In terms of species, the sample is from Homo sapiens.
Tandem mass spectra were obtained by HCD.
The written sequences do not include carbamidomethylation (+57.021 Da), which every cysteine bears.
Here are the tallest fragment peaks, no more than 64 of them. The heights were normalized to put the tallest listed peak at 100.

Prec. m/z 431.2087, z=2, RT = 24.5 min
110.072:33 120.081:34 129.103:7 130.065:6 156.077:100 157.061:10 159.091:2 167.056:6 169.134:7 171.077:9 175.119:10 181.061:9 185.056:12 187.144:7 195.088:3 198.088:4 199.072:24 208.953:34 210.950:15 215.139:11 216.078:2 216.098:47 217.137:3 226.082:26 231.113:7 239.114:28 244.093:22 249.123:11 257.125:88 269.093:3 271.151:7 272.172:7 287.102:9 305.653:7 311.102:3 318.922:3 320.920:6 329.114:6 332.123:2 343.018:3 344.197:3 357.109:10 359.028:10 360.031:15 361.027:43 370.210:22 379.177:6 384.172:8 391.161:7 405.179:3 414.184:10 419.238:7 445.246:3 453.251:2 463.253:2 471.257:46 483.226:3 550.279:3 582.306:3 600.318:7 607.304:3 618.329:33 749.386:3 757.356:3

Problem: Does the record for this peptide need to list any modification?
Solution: No, nothing to report.

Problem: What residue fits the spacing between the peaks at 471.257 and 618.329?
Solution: The separation is 147.072, consistent with phenylalanine (F) at residue mass 147.068.

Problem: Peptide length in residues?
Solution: 7 residues long.

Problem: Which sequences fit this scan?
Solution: NEFTITH
How sure: 95%

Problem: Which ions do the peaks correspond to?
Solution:
ion	m/z
H immonium	110.072
F immonium	120.081
y(1)	156.077
internal-TI-CO	187.144
internal-TI	215.139
a(2)	216.098
b(2)-H2O	226.082
internal-FT-H2O	231.113
y(2)-H2O	239.114
b(2)	244.093
internal-FT	249.123
y(2)	257.125
y(3)	370.210
b(3)	391.161
y(4)-H2O	453.251
internal-FTIT	463.253
y(4)	471.257
y(5)-H2O	600.318
y(5)	618.329

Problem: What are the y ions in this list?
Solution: y1, y2, y3, y4 and y5.

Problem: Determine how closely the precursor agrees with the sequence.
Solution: The theoretical value, m/z 431.2087, yields a relative error of 0.0 ppm.

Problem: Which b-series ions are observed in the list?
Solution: b2 and b3.

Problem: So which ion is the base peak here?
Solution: At m/z 156.077: y(1), corresponding to the last residue (H), charge 1+.